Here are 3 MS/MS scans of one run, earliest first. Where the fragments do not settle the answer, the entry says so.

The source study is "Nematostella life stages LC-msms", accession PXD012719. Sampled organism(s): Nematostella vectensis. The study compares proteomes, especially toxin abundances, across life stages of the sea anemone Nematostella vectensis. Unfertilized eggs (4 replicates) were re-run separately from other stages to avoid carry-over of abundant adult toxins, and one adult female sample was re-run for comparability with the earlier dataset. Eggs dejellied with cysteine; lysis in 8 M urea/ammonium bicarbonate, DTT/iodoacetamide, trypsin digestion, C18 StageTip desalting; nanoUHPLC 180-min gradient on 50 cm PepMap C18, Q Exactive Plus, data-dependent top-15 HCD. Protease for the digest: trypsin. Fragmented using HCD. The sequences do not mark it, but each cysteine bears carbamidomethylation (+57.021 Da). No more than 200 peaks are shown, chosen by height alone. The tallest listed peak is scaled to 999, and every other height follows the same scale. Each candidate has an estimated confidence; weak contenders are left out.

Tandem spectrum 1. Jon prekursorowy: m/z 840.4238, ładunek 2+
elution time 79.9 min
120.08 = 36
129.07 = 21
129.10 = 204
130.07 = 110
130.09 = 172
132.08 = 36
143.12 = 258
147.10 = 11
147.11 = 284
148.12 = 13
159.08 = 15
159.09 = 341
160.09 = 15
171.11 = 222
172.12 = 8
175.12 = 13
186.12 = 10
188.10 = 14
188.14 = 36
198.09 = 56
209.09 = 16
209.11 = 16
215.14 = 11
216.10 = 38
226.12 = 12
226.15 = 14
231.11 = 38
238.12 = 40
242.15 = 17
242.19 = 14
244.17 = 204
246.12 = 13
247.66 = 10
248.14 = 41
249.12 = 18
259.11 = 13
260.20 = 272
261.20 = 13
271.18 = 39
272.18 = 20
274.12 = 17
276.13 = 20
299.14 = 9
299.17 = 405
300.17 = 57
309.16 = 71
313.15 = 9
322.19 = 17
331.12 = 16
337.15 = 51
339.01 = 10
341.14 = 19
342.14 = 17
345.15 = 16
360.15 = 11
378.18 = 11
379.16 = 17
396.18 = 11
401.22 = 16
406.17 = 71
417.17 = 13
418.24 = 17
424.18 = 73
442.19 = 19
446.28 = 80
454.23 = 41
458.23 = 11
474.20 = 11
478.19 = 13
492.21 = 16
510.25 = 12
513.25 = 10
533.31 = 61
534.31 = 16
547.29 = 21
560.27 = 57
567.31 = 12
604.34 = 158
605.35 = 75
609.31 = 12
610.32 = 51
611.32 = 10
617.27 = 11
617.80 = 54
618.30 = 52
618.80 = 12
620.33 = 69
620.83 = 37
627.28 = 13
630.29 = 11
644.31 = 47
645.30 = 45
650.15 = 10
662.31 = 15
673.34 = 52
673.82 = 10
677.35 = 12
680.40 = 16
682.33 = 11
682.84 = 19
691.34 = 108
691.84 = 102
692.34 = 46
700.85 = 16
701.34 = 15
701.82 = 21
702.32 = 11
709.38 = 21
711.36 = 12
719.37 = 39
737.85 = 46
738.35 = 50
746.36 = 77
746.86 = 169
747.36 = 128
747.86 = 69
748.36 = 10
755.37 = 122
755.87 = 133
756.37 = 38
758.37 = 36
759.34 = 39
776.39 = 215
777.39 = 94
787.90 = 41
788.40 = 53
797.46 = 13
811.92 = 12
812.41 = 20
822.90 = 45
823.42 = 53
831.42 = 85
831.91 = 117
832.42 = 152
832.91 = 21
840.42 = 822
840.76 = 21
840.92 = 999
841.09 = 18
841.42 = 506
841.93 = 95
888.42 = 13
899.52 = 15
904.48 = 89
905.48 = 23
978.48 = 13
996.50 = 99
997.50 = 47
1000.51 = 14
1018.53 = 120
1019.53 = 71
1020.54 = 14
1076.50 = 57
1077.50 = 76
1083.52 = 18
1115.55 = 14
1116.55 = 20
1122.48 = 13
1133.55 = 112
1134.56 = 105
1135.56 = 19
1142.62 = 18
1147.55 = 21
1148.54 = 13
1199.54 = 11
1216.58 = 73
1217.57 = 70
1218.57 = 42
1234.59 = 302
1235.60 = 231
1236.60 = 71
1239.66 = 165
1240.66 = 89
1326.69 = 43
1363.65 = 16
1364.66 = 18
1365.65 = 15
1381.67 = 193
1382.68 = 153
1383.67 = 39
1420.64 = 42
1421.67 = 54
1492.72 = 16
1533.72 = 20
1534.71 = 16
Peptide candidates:
1. GLQFTDNKGDASWLK	99%
Fragment matches: imm(F) at 120.08, y1-H2O at 129.10, y1-NH3 at 130.09, a2 at 143.12, y1 at 147.11, y1 isotope at 148.12, imm(W) at 159.09, imm(W) isotope at 160.09, b2 at 171.11, b2 isotope at 172.12, KG internal at 186.12, FT-H2O internal at 231.11, LQ internal at 242.15, y2-H2O at 242.19, SW-CO internal at 246.12, QF-CO internal at 248.14, FT internal at 249.12, y2 at 260.20, y2 isotope at 261.20, a3 at 271.18, SW internal at 274.12, QF internal at 276.13, b3 at 299.17, b3 isotope at 300.17, TDN internal at 331.12, ASW internal at 345.15, FTDN internal at 478.19, QFTD internal at 492.21, y4 at 533.31, y4 isotope at 534.31, b5 at 547.29, y5 at 604.34, y5 isotope at 605.35, y11^2+ at 617.80, y11^2+ isotope at 618.30, y11^2+ 2nd isotope at 618.80, b6-H2O at 644.31, b6-NH3 at 645.30, b6 at 662.31, y12-H2O^2+ at 682.33, y12^2+ at 691.34, y12^2+ isotope at 691.84, y12^2+ 2nd isotope at 692.34, b13-H2O^2+ at 701.82, b13-H2O^2+ isotope at 702.32, y6 at 719.37, y13-H2O^2+ at 746.36, y13-NH3^2+ at 746.86, y13-NH3^2+ isotope at 747.36, y13-NH3^2+ 2nd isotope at 747.86, y13-NH3^2+ 3rd isotope at 748.36, y13^2+ at 755.37, y13^2+ isotope at 755.87, y13^2+ 2nd isotope at 756.37, y7-H2O at 758.37, b7-NH3 at 759.34, y7 at 776.39, y7 isotope at 777.39, y14^2+ at 811.92, precursor-H2O^2+ at 831.42, precursor-NH3^2+ at 831.91, precursor-NH3^2+ isotope at 832.42, precursor-NH3^2+ 2nd isotope at 832.91, precursor^2+ at 840.42, precursor^2+ isotope at 840.92, precursor^2+ 2nd isotope at 841.42, precursor^2+ 3rd isotope at 841.93, y8 at 904.48, y8 isotope at 905.48, y9-H2O at 1000.51, y9 at 1018.53, y9 isotope at 1019.53, b10 at 1076.50, b10 isotope at 1077.50, y10-H2O at 1115.55, y10-H2O isotope at 1116.55, y10 at 1133.55, y10 isotope at 1134.56, y10 2nd isotope at 1135.56, b11 at 1147.55, y11 at 1234.59, y11 isotope at 1235.60, y11 2nd isotope at 1236.60, y12-H2O at 1363.65, y12-NH3 at 1364.66, y12 at 1381.67, y12 isotope at 1382.68, y12 2nd isotope at 1383.67, b13 at 1420.64, y13-NH3 at 1492.72, b14 at 1533.72, b14 isotope at 1534.71

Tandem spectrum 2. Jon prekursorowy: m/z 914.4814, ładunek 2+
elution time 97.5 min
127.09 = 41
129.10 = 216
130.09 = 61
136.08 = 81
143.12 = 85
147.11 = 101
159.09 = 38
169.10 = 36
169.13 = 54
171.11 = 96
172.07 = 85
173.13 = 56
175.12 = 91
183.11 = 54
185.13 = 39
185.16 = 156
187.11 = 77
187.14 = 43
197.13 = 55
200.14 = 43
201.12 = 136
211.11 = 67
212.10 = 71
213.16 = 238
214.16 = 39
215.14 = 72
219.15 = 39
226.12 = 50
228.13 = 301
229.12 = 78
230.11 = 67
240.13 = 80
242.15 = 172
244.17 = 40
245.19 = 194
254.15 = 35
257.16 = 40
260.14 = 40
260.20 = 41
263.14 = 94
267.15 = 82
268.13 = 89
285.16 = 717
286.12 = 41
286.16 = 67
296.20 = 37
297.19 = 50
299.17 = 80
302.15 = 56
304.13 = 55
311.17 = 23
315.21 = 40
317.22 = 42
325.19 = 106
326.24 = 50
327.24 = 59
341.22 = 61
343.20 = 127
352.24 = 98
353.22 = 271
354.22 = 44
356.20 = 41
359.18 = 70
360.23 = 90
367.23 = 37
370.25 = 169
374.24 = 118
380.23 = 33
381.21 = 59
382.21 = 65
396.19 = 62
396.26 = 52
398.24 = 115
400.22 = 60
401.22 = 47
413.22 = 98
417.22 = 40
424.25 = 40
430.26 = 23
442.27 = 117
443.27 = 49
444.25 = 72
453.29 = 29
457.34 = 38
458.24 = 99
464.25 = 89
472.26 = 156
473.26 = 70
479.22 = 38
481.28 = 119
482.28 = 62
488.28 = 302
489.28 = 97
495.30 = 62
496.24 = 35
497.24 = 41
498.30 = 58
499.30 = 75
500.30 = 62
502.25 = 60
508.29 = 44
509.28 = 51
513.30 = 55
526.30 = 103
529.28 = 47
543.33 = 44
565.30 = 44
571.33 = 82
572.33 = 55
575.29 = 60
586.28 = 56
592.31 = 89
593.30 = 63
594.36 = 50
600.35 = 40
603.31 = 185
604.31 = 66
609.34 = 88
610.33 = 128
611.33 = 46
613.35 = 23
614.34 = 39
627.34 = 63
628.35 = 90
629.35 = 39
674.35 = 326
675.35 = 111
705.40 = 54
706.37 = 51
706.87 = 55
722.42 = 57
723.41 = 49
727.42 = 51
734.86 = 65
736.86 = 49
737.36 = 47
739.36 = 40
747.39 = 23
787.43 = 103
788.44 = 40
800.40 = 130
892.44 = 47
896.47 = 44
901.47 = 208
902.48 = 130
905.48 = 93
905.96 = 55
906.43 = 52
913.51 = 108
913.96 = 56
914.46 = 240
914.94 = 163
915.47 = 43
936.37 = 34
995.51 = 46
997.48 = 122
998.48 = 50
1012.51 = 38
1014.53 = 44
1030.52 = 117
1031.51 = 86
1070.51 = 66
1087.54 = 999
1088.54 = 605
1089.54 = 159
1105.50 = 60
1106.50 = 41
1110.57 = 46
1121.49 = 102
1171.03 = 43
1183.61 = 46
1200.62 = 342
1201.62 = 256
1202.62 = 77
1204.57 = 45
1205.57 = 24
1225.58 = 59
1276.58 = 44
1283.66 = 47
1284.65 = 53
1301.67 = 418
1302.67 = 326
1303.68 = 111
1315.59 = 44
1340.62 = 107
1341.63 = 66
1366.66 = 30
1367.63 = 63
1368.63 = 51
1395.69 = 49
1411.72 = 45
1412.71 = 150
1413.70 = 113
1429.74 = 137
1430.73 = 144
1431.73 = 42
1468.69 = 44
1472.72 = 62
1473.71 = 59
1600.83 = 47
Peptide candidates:
1. LNGLQTLGENIADNGGIK via the M+1 peak	99%
Fragment matches: y1-H2O at 129.10, y1-NH3 at 130.09, GL-CO internal at 143.12, y1 at 147.11, GL internal at 171.11, NG internal at 172.07, IA internal at 185.13, TL-CO internal at 187.14, TL-H2O internal at 197.13, a2 at 200.14, b2-NH3 at 211.11, QT-H2O internal at 212.10, TL internal at 215.14, b2 at 228.13, QT internal at 230.11, LQ internal at 242.15, a3 at 257.16, y2 at 260.20, b3-H2O at 267.15, b3-NH3 at 268.13, b3 at 285.16, b3 isotope at 286.16, GLQ internal at 299.17, y3 at 317.22, LQT-H2O internal at 325.19, LQT internal at 343.20, a4 at 370.25, y4 at 374.24, b4-H2O at 380.23, b4-NH3 at 381.21, b4 at 398.24, NGLQ internal at 413.22, y5 at 488.28, y5 isotope at 489.28, a5 at 498.30, b5-H2O at 508.29, b5-NH3 at 509.28, b5 at 526.30, y6-NH3 at 586.28, y6 at 603.31, y6 isotope at 604.31, b6-H2O at 609.34, b6 at 627.34, b6 isotope at 628.35, b6 2nd isotope at 629.35, y7 at 674.35, y7 isotope at 675.35, y14-H2O^2+ at 706.37, y14-H2O^2+ isotope at 706.87, b7-H2O at 722.42, b7-NH3 at 723.41, y8 at 787.43, y8 isotope at 788.44, y9 at 901.47, y9 isotope at 902.48, precursor-NH3^2+ at 905.48, y10-H2O at 1012.51, y10 at 1030.52, y10 isotope at 1031.51, y11-NH3 at 1070.51, y11 at 1087.54, y11 isotope at 1088.54, y11 2nd isotope at 1089.54, y12 at 1200.62, y12 isotope at 1201.62, y12 2nd isotope at 1202.62, y13-H2O at 1283.66, y13-NH3 at 1284.65, y13 at 1301.67, y13 isotope at 1302.67, y13 2nd isotope at 1303.68, y14-H2O at 1411.72, y14-NH3 at 1412.71, y14-NH3 isotope at 1413.70, y14 at 1429.74, y14 isotope at 1430.73, y14 2nd isotope at 1431.73

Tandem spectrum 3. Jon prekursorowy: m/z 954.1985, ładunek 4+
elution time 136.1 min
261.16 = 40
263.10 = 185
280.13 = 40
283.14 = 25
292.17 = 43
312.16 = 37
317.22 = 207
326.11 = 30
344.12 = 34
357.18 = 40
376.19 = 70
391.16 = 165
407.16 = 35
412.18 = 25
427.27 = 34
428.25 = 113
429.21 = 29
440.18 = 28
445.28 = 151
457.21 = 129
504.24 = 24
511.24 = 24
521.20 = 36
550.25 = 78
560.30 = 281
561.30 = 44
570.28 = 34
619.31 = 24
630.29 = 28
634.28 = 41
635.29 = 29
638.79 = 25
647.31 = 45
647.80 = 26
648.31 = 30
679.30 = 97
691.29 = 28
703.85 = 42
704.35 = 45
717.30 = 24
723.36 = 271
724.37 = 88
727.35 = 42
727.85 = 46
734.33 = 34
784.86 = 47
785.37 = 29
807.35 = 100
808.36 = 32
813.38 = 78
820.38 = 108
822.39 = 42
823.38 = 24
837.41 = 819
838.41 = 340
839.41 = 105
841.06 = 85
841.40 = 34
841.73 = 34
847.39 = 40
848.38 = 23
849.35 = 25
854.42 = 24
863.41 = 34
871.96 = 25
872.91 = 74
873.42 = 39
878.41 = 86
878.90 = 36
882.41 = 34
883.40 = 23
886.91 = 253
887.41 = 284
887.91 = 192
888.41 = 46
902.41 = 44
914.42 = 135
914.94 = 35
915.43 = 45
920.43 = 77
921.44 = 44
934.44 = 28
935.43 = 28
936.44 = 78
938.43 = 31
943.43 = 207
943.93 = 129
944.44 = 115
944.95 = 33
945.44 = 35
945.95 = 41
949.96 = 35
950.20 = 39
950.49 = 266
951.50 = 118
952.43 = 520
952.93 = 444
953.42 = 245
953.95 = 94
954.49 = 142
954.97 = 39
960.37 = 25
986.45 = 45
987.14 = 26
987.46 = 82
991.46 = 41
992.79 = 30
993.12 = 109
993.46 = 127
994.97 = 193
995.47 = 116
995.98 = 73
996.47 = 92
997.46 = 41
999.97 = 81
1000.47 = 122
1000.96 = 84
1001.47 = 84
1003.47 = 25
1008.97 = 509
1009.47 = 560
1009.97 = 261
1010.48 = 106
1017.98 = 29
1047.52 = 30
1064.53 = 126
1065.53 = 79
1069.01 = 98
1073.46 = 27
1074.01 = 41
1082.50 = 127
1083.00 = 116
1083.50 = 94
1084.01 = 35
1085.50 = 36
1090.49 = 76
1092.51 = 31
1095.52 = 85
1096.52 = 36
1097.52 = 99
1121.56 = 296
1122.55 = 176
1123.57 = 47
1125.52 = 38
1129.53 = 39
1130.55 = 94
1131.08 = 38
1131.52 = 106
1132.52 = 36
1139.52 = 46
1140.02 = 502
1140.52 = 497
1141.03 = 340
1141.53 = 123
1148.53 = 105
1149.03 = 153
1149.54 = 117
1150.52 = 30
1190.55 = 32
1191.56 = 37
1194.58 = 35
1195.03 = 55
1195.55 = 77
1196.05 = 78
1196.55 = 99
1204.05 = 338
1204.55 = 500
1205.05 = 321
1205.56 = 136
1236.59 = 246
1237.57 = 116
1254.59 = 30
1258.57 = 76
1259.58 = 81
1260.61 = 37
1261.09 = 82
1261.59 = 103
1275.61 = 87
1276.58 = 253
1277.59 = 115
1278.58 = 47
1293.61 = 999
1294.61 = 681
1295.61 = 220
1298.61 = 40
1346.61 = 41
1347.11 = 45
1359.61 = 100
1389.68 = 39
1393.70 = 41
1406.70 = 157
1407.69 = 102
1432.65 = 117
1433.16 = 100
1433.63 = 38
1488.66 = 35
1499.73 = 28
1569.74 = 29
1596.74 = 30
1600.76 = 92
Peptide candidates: unidentified